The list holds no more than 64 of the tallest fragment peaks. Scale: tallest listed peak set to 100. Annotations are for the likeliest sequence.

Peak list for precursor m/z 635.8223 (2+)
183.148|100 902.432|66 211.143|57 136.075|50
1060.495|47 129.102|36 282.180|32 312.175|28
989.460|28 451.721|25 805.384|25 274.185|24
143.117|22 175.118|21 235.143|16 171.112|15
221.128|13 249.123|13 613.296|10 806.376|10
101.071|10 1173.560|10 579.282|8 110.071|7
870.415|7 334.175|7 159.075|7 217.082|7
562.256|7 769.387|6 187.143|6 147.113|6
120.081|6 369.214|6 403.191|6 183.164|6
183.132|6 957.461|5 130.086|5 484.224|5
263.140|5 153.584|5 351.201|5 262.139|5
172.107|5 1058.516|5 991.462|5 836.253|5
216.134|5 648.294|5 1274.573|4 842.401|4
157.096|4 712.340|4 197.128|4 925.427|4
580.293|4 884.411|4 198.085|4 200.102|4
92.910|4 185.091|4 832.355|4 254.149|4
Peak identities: 183.148 a2, 902.432 y8, 211.143 b2, 136.075 immonium Y, 1060.495 y10, 282.180 b3, 989.460 y9, 451.721 y8++, 805.384 y7, 175.118 y1, 579.282 y5, 159.075 int AS, 217.082 int ES, 562.256 y5-NH3, 369.214 b4, 403.191 y7++, 351.201 b4-H2O, 157.096 int SP-CO, 884.411 y8-H2O, 185.091 int SP
Peptide: PLASPPESGPYR
Probability correct: 0.99
Other contenders: none
Error: -4.2 ppm | Matched intensity: 58% | Protein's organism: Nitrospira moscoviensis | Peptide ends: one end was not made by the enzyme

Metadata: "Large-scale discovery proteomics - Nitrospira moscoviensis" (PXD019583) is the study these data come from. The analysed material came from Nitrospira moscoviensis. Sample details: run type: fraction series; strain: M-1; genome: NZ_CP011801.1; material: cells; medium: NOB mineral salts medium with nitrite; setting: membrane bioreactor, steady state; extract: soluble protein fraction, high pH reversed-phase fractionated; fraction: high pH fraction 3. Digested with trypsin. Spectra from Q Exactive.